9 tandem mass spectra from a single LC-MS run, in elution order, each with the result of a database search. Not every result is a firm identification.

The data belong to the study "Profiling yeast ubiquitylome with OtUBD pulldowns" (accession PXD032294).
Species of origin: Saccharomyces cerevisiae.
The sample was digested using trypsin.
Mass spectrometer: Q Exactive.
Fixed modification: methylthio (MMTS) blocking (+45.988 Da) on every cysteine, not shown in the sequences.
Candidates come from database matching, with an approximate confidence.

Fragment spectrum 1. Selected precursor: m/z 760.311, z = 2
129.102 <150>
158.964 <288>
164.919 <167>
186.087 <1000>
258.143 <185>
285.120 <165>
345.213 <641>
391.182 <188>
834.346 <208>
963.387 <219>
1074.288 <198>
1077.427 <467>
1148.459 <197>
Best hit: ANADANEDN(deam)NVDEK, toss-up, 50%; alternatively ANADANEDNN(deam)VDEK, long shot, 35%
The doubt is over which residue is modified.
What each peak is under the best match:
m/z 129.10: y1-H2O+
m/z 186.09: b2+
m/z 258.14: y2-H2O+
m/z 391.18: y3+
m/z 834.35: y7+
m/z 963.39: y8+
m/z 1077.43: y9+
m/z 1148.46: y10+

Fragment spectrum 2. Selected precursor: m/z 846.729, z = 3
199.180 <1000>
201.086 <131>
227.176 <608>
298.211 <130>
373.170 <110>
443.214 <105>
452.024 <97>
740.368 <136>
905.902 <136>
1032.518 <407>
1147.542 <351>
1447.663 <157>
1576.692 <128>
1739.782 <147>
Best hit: ILAEETAAYEGNEN(deam)EAEKEDALK, very likely, 85%
Matched intensity: 94% | Backbone bonds with an ion: 8 of 22
What each peak is:
m/z 199.18: a2+
m/z 201.09: internal AE
m/z 227.18: b2+
m/z 298.21: b3+
m/z 373.17: internal KED
m/z 443.21: internal LAEE
m/z 905.90: y16++
m/z 1032.52: y9+
m/z 1147.54: y10+
m/z 1447.66: y13+
m/z 1576.69: y14+
m/z 1739.78: y15+

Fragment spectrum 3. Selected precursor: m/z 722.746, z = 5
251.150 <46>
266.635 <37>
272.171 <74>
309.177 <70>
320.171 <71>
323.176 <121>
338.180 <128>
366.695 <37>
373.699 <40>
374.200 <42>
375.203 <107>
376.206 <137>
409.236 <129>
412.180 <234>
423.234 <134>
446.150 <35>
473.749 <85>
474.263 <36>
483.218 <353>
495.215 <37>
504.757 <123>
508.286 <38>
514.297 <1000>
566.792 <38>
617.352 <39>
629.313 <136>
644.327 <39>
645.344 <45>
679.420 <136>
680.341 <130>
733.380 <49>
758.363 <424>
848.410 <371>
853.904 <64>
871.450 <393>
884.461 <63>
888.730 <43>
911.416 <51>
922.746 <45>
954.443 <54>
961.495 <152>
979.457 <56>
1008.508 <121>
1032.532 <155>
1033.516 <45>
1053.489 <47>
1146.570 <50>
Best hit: SLHKEHLTEGGNMAFHNHLN(deam)DFAHIEDPLER, toss-up, 50%; alternatively SLHKEHLTEGGNMAFHN(deam)HLNDFAHIEDPLER, long shot, 20%; alternatively SLHKEHLTEGGNMAFHNHLNDFAHIEDPLER selected as M+1, long shot, 10%
What each peak is under the best match:
m/z 251.15: internal LH
m/z 320.17: b3-H2O+
m/z 338.18: b3+
m/z 366.70: b6++
m/z 423.23: b7++
m/z 495.22: internal HIED
m/z 504.76: y8++
m/z 508.29: internal LHKE
m/z 514.30: y4+
m/z 566.79: b10++
m/z 758.36: y6+
m/z 853.90: y14++
m/z 871.45: y7+
m/z 888.73: y23+++
m/z 979.46: y16++
m/z 1008.51: y8+

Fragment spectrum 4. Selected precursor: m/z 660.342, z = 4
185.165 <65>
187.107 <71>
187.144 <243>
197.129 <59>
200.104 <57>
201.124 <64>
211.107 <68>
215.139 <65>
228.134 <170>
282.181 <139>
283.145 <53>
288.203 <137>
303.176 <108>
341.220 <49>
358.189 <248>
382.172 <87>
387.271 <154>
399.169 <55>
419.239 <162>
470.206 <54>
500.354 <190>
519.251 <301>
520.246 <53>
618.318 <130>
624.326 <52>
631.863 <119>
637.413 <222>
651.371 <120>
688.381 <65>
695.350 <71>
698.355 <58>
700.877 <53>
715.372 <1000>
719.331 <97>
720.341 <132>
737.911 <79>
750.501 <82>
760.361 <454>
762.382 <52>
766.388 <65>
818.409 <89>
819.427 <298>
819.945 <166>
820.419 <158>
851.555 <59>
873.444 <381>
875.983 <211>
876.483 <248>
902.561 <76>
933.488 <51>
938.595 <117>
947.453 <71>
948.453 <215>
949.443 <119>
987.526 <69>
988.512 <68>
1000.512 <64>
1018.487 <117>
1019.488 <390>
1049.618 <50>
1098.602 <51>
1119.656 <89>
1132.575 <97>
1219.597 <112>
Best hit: RYVPEDIPKPDWAANGLPVSEQR selected as M+1, likely, 75%; alternatively RYVPEDIPKPDWAAN(deam)GLPVSEQR, long shot, 10%
Either deamidation, or the instrument picked a heavier isotope.
What each peak is under the best match:
m/z 303.18: y2+
m/z 358.19: y6++
m/z 419.24: b3+
m/z 519.25: y4+
m/z 618.32: y5+
m/z 695.35: internal PKPDWA
m/z 715.37: y6+
m/z 760.36: b6+
m/z 873.44: b7+

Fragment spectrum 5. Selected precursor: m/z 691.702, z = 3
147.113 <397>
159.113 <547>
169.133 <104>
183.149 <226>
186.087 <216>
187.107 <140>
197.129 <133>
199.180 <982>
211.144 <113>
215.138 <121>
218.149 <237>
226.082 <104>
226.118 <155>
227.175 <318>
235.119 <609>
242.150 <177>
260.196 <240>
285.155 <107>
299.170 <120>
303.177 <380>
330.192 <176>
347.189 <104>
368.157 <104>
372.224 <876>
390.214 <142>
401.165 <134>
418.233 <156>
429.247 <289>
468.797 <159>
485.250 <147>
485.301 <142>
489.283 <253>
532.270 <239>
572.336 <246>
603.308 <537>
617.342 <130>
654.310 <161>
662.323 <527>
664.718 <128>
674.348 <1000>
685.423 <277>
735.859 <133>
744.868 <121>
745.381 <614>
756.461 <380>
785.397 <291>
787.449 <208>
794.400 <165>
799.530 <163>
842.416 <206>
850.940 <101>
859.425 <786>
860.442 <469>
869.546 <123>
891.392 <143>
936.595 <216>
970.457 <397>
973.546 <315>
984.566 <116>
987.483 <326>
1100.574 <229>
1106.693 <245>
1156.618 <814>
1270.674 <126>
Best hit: SVK(glut)FVQGLLQNAAANAEAK, very likely, 90%
Matched intensity: 36% | Backbone bonds with an ion: 14 of 18
What each peak is:
m/z 147.11: y1+
m/z 159.11: a2+
m/z 187.11: b2+
m/z 218.15: y2+
m/z 285.16: internal VQG
m/z 299.17: internal QGL
m/z 347.19: y3+
m/z 418.23: y4+
m/z 532.27: y5+
m/z 603.31: y6+
m/z 674.35: y7+
m/z 745.38: y8+
m/z 859.43: y9+
m/z 860.44: b7+
m/z 970.46: y10-NH3+
m/z 987.48: y10+
m/z 1100.57: y11+
m/z 1270.67: y13+

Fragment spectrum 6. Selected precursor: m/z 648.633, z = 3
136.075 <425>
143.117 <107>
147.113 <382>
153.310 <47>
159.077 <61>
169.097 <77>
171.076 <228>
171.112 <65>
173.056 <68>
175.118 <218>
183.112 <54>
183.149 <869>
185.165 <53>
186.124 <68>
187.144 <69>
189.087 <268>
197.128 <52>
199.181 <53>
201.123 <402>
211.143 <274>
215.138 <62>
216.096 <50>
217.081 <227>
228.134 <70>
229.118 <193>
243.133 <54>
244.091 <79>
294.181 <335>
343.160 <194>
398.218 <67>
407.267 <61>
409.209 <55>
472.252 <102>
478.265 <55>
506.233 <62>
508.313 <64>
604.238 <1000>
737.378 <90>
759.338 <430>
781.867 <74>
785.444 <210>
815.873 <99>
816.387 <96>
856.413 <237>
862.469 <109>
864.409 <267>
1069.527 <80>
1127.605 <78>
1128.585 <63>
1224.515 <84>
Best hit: TDPIGDEEQSINDTIFK and a sodium ion in place of a proton (+21.982 Da), position not fixed by the fragments, very likely, 90%
What each peak is:
m/z 147.11: y1+
m/z 189.09: a2+
m/z 217.08: b2+
m/z 294.18: y2+
m/z 343.16: internal IND
m/z 407.27: y3+
m/z 409.21: b4-H2O+
m/z 508.31: y4+
m/z 737.38: y6+
m/z 759.34: y13++
m/z 815.87: y14++
m/z 864.41: y15++

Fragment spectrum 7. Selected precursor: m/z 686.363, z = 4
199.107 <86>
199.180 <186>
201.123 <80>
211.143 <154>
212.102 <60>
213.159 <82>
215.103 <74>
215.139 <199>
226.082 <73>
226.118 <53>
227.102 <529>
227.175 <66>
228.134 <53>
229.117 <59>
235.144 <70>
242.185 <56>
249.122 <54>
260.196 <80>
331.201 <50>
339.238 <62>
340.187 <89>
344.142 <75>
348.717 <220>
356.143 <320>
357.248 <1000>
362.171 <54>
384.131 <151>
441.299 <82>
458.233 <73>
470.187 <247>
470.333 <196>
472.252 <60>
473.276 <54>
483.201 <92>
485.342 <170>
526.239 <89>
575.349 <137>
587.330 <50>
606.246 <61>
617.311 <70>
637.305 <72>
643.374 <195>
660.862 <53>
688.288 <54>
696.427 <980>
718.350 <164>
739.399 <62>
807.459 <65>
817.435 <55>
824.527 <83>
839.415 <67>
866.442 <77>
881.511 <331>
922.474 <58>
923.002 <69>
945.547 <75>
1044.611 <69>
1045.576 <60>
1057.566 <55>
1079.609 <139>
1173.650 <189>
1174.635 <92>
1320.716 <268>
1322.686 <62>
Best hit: KLKVDFVDVEFPEEN(deam)AGQPEIPLK, toss-up, 50%; alternatively KLKVDFVDVEFPEENAGQPEIPLK selected as M+1, toss-up, 40%
Either deamidation, or the instrument picked a heavier isotope.
What each peak is under the best match:
m/z 199.11: internal PE-CO
m/z 201.12: internal VE-CO
m/z 211.14: internal IP
m/z 215.10: internal VD
m/z 226.12: internal QP
m/z 227.10: internal PE
m/z 229.12: internal VE
m/z 242.19: b2+
m/z 260.20: y2+
m/z 339.24: y3-H2O+
m/z 340.19: internal PEI
m/z 344.14: internal DVE
m/z 348.72: y6++
m/z 356.14: internal PEE
m/z 357.25: y3+
m/z 362.17: internal VDF
m/z 470.33: y4+
m/z 473.28: b8++
m/z 587.33: b10++
m/z 660.86: b11++
m/z 696.43: y6+
m/z 807.46: y7-NH3+
m/z 881.51: y8+
m/z 945.55: b8+
m/z 1044.61: b9+
m/z 1173.65: b10+
m/z 1320.72: b11+

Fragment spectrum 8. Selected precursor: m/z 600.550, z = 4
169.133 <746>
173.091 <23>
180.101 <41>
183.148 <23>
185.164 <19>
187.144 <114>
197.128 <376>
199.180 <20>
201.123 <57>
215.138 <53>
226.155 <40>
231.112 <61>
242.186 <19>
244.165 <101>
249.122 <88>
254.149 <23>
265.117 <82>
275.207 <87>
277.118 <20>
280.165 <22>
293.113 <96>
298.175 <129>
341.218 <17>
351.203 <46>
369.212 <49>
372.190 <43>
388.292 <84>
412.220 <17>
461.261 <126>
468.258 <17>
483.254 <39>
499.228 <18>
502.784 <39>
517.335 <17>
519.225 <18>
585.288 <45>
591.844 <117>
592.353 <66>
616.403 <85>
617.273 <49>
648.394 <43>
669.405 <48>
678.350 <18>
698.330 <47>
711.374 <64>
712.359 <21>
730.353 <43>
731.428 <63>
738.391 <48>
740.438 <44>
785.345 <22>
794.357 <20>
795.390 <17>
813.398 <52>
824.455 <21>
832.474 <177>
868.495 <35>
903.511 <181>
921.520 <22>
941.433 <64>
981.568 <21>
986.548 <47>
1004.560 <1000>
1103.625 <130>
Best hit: EFLM(ox)AEIEHFVDPLDKSHPK selected as M+1, very likely, 90%
Matched intensity: 14% | Backbone bonds with an ion: 6 of 19
What each peak is:
m/z 226.16: y2-H2O+
m/z 244.17: y2+
m/z 249.12: a2+
m/z 277.12: b2+
m/z 372.19: b3-H2O+
m/z 461.26: y8++
m/z 468.26: y4+
m/z 519.23: b4-H2O+
m/z 711.37: y6+
m/z 824.46: y7+
m/z 903.51: y8-H2O+
m/z 921.52: y8+

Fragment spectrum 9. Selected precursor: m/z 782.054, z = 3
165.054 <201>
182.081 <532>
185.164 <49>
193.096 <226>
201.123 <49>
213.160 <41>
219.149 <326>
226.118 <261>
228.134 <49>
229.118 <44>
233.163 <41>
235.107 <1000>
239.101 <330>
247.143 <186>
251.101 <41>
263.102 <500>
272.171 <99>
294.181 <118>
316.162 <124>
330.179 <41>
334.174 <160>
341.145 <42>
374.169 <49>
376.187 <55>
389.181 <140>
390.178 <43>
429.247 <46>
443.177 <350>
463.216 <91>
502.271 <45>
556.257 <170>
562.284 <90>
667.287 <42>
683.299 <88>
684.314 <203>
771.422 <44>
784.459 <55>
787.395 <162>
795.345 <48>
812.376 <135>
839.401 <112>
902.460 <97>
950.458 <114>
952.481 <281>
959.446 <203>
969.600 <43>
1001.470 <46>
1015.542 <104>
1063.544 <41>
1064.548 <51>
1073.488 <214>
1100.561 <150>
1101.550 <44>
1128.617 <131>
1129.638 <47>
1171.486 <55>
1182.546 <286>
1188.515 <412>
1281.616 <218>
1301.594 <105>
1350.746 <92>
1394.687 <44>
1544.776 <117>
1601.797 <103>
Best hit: VFSLDPQYLVDDLRPEFAGY, near certain, 99%
Matched intensity: 37% | Backbone bonds with an ion: 12 of 19
What each peak is:
m/z 182.08: y1+
m/z 219.15: a2+
m/z 239.10: y2+
m/z 247.14: b2+
m/z 316.16: b3-H2O+
m/z 334.17: b3+
m/z 341.15: internal DPQ
m/z 374.17: internal PEF
m/z 389.18: internal PQY
m/z 429.25: b4-H2O+
m/z 463.22: internal FSLD
m/z 562.28: b5+
m/z 683.30: y6+
m/z 787.40: b7+
m/z 839.40: y7+
m/z 950.46: b8+
m/z 952.48: y8+
m/z 1063.54: b9+
m/z 1064.55: b9+ isotope
m/z 1182.55: y10+
m/z 1281.62: y11+
m/z 1394.69: y12+